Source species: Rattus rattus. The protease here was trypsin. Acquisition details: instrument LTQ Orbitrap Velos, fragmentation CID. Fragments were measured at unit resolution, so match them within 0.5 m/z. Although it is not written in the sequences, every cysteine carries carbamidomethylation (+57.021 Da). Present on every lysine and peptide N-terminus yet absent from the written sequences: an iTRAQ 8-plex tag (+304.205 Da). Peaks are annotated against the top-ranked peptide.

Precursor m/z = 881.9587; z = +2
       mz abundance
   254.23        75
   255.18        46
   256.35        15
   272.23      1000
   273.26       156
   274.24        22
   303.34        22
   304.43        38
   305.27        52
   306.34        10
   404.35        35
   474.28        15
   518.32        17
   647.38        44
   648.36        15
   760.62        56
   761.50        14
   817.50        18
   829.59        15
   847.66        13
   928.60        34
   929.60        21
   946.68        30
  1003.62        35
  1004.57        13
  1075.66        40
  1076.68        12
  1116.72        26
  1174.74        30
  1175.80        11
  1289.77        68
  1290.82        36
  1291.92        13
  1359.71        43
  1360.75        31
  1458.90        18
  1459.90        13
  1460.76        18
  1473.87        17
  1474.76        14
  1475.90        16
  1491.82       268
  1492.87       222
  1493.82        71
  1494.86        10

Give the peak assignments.
272.23 -> y2, 474.28 -> y4, 1003.62 -> y9, 1116.72 -> y10, 404.35 -> b1, 647.38 -> b3, 760.62 -> b4, 946.68 -> b6, 1075.66 -> b7, 1174.74 -> b8, 1289.77 -> b9, 1491.82 -> b11, 254.23 -> y2-H2O, 829.59 -> b5-H2O, 928.60 -> b6-H2O, 648.36 -> b3 13C, 761.50 -> b4 13C, 1004.57 -> y9 13C, 1076.68 -> b7 13C, 1175.80 -> b8 13C, 1290.82 -> b9 13C, 1492.87 -> b11 13C

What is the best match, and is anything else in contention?
VNEISVEVDSDPR [firm]